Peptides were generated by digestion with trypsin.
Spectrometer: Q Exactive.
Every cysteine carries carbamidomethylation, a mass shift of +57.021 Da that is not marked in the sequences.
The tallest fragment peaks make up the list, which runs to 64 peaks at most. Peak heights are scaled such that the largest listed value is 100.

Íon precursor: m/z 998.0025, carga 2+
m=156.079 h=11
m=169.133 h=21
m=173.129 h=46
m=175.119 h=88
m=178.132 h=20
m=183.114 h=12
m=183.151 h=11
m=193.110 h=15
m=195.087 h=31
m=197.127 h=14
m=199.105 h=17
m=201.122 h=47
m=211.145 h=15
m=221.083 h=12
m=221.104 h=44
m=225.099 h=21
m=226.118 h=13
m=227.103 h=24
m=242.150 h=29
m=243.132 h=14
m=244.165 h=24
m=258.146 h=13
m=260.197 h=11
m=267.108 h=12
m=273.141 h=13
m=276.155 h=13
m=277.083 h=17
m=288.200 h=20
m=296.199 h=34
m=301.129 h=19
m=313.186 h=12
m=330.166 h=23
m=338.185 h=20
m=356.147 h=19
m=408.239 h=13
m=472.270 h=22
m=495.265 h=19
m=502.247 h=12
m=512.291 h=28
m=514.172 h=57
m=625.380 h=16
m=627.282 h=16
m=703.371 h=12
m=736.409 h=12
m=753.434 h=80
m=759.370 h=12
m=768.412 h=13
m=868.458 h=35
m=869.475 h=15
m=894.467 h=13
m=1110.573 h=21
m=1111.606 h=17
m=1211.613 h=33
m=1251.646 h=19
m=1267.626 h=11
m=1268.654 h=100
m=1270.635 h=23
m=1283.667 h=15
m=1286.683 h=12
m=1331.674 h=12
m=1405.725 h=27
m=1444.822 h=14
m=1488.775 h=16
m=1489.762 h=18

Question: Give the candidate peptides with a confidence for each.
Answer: ISIEM[Oxidation]HGTLEDQLSHLR, probability 99%

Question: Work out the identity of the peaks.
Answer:
y_1	175.119
y_2	288.200
y_4	512.291
y_5	625.380
y_6	753.434
y_7	868.458
y_9	1110.573
y_11	1268.654
y_12	1405.725
y_12(2+)	703.371
b_2	201.122
y_3-17	408.239
y_4-17	495.265
y_6-17	736.409
y_11-17	1251.646
b_2-18	183.114
b_3-18	296.199
a_2	173.129
HG internal	195.087
SH internal	225.099
QL internal	242.150
IE internal	243.132
EM[Oxidation] internal	277.083
SIE internal	330.166

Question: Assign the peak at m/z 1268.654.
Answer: The signal at m/z 1268.654 is annotated y_11: the last 11 residues (GTLEDQLSHLR), charge 1+.

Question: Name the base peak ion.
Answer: Identity of m/z 1268.654: y_11 - the last 11 residues (GTLEDQLSHLR), charge 1+.

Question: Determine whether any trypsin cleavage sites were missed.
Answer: Missed sites: 0.

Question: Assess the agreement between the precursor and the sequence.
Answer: The calculated m/z comes out at 998.0018, for an error of +0.7 ppm.